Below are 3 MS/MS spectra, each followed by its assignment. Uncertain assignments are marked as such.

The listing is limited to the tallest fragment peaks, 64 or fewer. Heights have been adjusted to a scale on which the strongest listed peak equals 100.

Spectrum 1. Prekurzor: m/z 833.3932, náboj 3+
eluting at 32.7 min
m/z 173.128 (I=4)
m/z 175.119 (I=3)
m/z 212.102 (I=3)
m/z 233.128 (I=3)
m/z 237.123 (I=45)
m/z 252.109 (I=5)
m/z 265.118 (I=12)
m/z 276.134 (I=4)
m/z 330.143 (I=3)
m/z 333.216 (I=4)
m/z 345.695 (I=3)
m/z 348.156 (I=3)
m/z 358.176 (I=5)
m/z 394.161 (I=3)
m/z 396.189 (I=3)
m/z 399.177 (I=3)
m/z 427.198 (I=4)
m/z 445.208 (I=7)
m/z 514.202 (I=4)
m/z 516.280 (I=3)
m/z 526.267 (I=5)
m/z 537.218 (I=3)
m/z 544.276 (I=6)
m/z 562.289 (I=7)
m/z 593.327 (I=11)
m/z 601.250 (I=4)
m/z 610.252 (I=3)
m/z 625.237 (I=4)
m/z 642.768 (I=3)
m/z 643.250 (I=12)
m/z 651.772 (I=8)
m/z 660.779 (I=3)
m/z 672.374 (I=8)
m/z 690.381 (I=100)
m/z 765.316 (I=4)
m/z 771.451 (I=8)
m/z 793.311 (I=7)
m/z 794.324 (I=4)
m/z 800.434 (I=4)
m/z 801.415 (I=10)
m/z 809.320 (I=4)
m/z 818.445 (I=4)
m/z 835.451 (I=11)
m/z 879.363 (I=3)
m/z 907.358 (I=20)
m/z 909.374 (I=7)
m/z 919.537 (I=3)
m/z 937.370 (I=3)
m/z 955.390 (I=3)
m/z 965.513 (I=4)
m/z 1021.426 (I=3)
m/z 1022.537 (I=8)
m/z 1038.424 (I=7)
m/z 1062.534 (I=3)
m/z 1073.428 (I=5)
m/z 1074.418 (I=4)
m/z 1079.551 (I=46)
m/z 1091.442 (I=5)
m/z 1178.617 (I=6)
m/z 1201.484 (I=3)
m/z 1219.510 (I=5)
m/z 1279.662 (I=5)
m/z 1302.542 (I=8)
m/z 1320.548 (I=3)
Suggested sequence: TYEDFHNPSQTVGGFQPPYSVK (99%)
Source protein: Tequila, isoform G (teq, Q9VSU2); Protein positions: 1138-1159
Fragment matches:
m/z 173.128 (I=4) = unassigned
m/z 175.119 (I=3) = unassigned
m/z 212.102 (I=3) = internal NP
m/z 233.128 (I=3) = unassigned
m/z 237.123 (I=45) = a2
m/z 252.109 (I=5) = internal HN
m/z 265.118 (I=12) = b2
m/z 276.134 (I=4) = internal FQ
m/z 330.143 (I=3) = internal PYS-H2O
m/z 333.216 (I=4) = y3
m/z 345.695 (I=3) = y6^2+
m/z 348.156 (I=3) = internal PYS
m/z 358.176 (I=5) = internal PPY
m/z 394.161 (I=3) = b3
m/z 396.189 (I=3) = unassigned
m/z 399.177 (I=3) = internal FHN
m/z 427.198 (I=4) = unassigned
m/z 445.208 (I=7) = internal PPYS
m/z 514.202 (I=4) = internal DFHN
m/z 516.280 (I=3) = unassigned
m/z 526.267 (I=5) = unassigned
m/z 537.218 (I=3) = b9-H2O^2+
m/z 544.276 (I=6) = internal PPYSV
m/z 562.289 (I=7) = unassigned
m/z 593.327 (I=11) = y5
m/z 601.250 (I=4) = b10-H2O^2+
m/z 610.252 (I=3) = b10^2+
m/z 625.237 (I=4) = unassigned
m/z 642.768 (I=3) = unassigned
m/z 643.250 (I=12) = unassigned
m/z 651.772 (I=8) = b11-H2O^2+
m/z 660.779 (I=3) = b11^2+
m/z 672.374 (I=8) = y6-H2O
m/z 690.381 (I=100) = y6
m/z 765.316 (I=4) = a6
m/z 771.451 (I=8) = unassigned
m/z 793.311 (I=7) = b6
m/z 794.324 (I=4) = unassigned
m/z 800.434 (I=4) = y7-H2O
m/z 801.415 (I=10) = y7-NH3
m/z 809.320 (I=4) = unassigned
m/z 818.445 (I=4) = y7
m/z 835.451 (I=11) = unassigned
m/z 879.363 (I=3) = a7
m/z 907.358 (I=20) = b7
m/z 909.374 (I=7) = unassigned
m/z 919.537 (I=3) = unassigned
m/z 937.370 (I=3) = unassigned
m/z 955.390 (I=3) = unassigned
m/z 965.513 (I=4) = y8
m/z 1021.426 (I=3) = unassigned
m/z 1022.537 (I=8) = y9
m/z 1038.424 (I=7) = unassigned
m/z 1062.534 (I=3) = y10-NH3
m/z 1073.428 (I=5) = b9-H2O
m/z 1074.418 (I=4) = b9-NH3
m/z 1079.551 (I=46) = y10
m/z 1091.442 (I=5) = b9
m/z 1178.617 (I=6) = y11
m/z 1201.484 (I=3) = b10-H2O
m/z 1219.510 (I=5) = b10
m/z 1279.662 (I=5) = y12
m/z 1302.542 (I=8) = b11-H2O
m/z 1320.548 (I=3) = b11

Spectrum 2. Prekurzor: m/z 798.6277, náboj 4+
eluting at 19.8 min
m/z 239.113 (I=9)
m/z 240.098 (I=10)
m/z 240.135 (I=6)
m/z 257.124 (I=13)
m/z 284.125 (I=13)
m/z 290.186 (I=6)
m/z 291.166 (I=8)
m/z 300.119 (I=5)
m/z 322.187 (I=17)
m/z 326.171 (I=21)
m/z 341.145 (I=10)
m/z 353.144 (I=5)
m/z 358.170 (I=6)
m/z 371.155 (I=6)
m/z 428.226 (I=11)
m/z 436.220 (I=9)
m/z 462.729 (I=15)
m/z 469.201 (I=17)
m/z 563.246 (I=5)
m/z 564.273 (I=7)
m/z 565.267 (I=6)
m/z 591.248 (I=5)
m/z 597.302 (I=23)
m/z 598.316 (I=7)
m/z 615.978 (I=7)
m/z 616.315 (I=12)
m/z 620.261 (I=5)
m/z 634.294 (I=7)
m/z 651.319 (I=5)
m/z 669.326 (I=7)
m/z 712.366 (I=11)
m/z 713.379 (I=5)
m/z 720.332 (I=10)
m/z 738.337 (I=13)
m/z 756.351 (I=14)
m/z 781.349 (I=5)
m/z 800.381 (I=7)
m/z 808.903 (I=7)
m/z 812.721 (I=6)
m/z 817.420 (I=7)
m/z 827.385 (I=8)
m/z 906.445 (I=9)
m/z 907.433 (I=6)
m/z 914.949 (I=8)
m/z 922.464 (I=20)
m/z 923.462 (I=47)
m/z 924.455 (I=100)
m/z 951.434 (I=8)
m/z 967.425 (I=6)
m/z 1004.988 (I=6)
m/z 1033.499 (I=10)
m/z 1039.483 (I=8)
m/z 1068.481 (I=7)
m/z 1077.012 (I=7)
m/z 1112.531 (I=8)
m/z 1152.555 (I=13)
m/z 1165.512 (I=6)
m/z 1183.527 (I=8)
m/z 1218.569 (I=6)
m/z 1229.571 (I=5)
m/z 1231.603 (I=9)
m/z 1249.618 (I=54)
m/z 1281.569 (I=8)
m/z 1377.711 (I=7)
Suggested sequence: QQPVESSPDASGYPDQQKPLDPDNGLHGSK (99%)
Source protein: Tequila, isoform G (teq, Q9VSU2); Protein positions: 1769-1798
Fragment matches:
m/z 239.113 (I=9) = b2-H2O
m/z 240.098 (I=10) = b2-NH3
m/z 240.135 (I=6) = unassigned
m/z 257.124 (I=13) = b2
m/z 284.125 (I=13) = internal PDA
m/z 290.186 (I=6) = unassigned
m/z 291.166 (I=8) = y3
m/z 300.119 (I=5) = internal SPD
m/z 322.187 (I=17) = unassigned
m/z 326.171 (I=21) = internal PVE
m/z 341.145 (I=10) = internal PDQ
m/z 353.144 (I=5) = unassigned
m/z 358.170 (I=6) = unassigned
m/z 371.155 (I=6) = internal SPDA
m/z 428.226 (I=11) = y4
m/z 436.220 (I=9) = b4-NH3
m/z 462.729 (I=15) = y9^2+
m/z 469.201 (I=17) = internal PDQQ
m/z 563.246 (I=5) = unassigned
m/z 564.273 (I=7) = b5-H2O
m/z 565.267 (I=6) = b5-NH3
m/z 591.248 (I=5) = unassigned
m/z 597.302 (I=23) = internal PDQQK
m/z 598.316 (I=7) = unassigned
m/z 615.978 (I=7) = y17^3+
m/z 616.315 (I=12) = y12-H2O^2+
m/z 620.261 (I=5) = unassigned
m/z 634.294 (I=7) = internal PDNGLH
m/z 651.319 (I=5) = b6-H2O
m/z 669.326 (I=7) = b6
m/z 712.366 (I=11) = y7
m/z 713.379 (I=5) = unassigned
m/z 720.332 (I=10) = unassigned
m/z 738.337 (I=13) = b7-H2O
m/z 756.351 (I=14) = b7
m/z 781.349 (I=5) = unassigned
m/z 800.381 (I=7) = unassigned
m/z 808.903 (I=7) = y15-NH3^2+
m/z 812.721 (I=6) = y23^3+
m/z 817.420 (I=7) = y15^2+
m/z 827.385 (I=8) = unassigned
m/z 906.445 (I=9) = y9-H2O
m/z 907.433 (I=6) = y9-NH3
m/z 914.949 (I=8) = y17-NH3^2+
m/z 922.464 (I=20) = unassigned
m/z 923.462 (I=47) = y17^2+
m/z 924.455 (I=100) = y9
m/z 951.434 (I=8) = unassigned
m/z 967.425 (I=6) = unassigned
m/z 1004.988 (I=6) = y18^2+
m/z 1033.499 (I=10) = y19^2+
m/z 1039.483 (I=8) = b10
m/z 1068.481 (I=7) = unassigned
m/z 1077.012 (I=7) = b20^2+
m/z 1112.531 (I=8) = y21^2+
m/z 1152.555 (I=13) = y11
m/z 1165.512 (I=6) = b12-H2O
m/z 1183.527 (I=8) = b12
m/z 1218.569 (I=6) = y23^2+
m/z 1229.571 (I=5) = unassigned
m/z 1231.603 (I=9) = y12-H2O
m/z 1249.618 (I=54) = y12
m/z 1281.569 (I=8) = unassigned
m/z 1377.711 (I=7) = y13

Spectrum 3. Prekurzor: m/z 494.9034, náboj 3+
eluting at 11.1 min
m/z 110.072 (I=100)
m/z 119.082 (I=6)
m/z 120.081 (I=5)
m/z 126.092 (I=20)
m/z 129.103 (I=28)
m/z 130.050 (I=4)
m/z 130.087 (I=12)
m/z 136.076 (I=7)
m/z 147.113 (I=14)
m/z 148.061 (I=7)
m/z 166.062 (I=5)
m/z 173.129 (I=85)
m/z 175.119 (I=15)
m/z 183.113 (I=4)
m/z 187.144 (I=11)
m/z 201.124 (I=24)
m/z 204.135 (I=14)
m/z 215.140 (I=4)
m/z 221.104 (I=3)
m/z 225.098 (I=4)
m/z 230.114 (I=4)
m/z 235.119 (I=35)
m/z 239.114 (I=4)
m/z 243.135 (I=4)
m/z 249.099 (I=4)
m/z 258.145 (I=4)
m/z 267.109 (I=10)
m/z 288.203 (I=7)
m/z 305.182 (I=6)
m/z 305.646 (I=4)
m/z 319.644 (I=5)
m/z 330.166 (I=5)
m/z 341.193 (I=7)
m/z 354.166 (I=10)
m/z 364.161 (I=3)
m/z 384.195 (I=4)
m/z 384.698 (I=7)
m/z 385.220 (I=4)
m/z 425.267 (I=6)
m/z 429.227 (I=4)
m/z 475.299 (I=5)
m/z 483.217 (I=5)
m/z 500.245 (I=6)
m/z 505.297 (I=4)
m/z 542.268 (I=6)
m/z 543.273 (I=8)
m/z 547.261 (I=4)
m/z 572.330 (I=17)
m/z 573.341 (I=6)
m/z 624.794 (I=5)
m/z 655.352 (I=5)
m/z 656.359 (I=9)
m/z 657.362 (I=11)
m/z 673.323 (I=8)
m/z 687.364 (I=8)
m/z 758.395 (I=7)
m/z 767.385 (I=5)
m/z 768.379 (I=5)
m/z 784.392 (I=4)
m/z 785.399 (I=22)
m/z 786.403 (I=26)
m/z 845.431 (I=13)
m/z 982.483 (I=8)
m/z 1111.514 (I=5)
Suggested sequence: HPHEHSADFHIR (50%); HPHEHSADFHLR (50%)
Mass alone cannot separate the I and L versions.
Fragment matches (top candidate):
m/z 110.072 (I=100) = H immonium
m/z 119.082 (I=6) = unassigned
m/z 120.081 (I=5) = F immonium
m/z 126.092 (I=20) = unassigned
m/z 129.103 (I=28) = unassigned
m/z 130.050 (I=4) = unassigned
m/z 130.087 (I=12) = unassigned
m/z 136.076 (I=7) = unassigned
m/z 147.113 (I=14) = unassigned
m/z 148.061 (I=7) = unassigned
m/z 166.062 (I=5) = unassigned
m/z 173.129 (I=85) = unassigned
m/z 175.119 (I=15) = y1
m/z 183.113 (I=4) = unassigned
m/z 187.144 (I=11) = unassigned
m/z 201.124 (I=24) = unassigned
m/z 204.135 (I=14) = unassigned
m/z 215.140 (I=4) = unassigned
m/z 221.104 (I=3) = unassigned
m/z 225.098 (I=4) = unassigned
m/z 230.114 (I=4) = unassigned
m/z 235.119 (I=35) = b2
m/z 239.114 (I=4) = unassigned
m/z 243.135 (I=4) = unassigned
m/z 249.099 (I=4) = unassigned
m/z 258.145 (I=4) = unassigned
m/z 267.109 (I=10) = unassigned
m/z 288.203 (I=7) = y2
m/z 305.182 (I=6) = unassigned
m/z 305.646 (I=4) = unassigned
m/z 319.644 (I=5) = b5^2+
m/z 330.166 (I=5) = unassigned
m/z 341.193 (I=7) = unassigned
m/z 354.166 (I=10) = b3-H2O
m/z 364.161 (I=3) = internal PHE
m/z 384.195 (I=4) = unassigned
m/z 384.698 (I=7) = unassigned
m/z 385.220 (I=4) = unassigned
m/z 425.267 (I=6) = y3
m/z 429.227 (I=4) = unassigned
m/z 475.299 (I=5) = unassigned
m/z 483.217 (I=5) = b4-H2O
m/z 500.245 (I=6) = unassigned
m/z 505.297 (I=4) = unassigned
m/z 542.268 (I=6) = unassigned
m/z 543.273 (I=8) = unassigned
m/z 547.261 (I=4) = y9-H2O^2+
m/z 572.330 (I=17) = y4
m/z 573.341 (I=6) = unassigned
m/z 624.794 (I=5) = y10^2+
m/z 655.352 (I=5) = unassigned
m/z 656.359 (I=9) = unassigned
m/z 657.362 (I=11) = unassigned
m/z 673.323 (I=8) = y11^2+
m/z 687.364 (I=8) = y5
m/z 758.395 (I=7) = y6
m/z 767.385 (I=5) = unassigned
m/z 768.379 (I=5) = unassigned
m/z 784.392 (I=4) = unassigned
m/z 785.399 (I=22) = unassigned
m/z 786.403 (I=26) = unassigned
m/z 845.431 (I=13) = y7
m/z 982.483 (I=8) = y8
m/z 1111.514 (I=5) = unassigned

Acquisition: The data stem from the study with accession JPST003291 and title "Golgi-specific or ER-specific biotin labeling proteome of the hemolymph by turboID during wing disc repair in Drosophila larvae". Species of origin: Drosophila melanogaster. Larval hemolymph was collected; biotinylated proteins were captured on NeutrAvidin beads, trypsin-digested and desalted on SDB tips. Peptides ran on EASY-nLC 1200 with a C18 nano column and Q Exactive in data-dependent mode, with label-free quantification. Sample conditions: material: larval hemolymph; genotype: fat body Mgat2-V5-TurboID (Golgi-targeted); treatment: wing disc ablation. The peptides come from proteins digested with trypsin. Note that the data were acquired on Q Exactive with HCD fragmentation.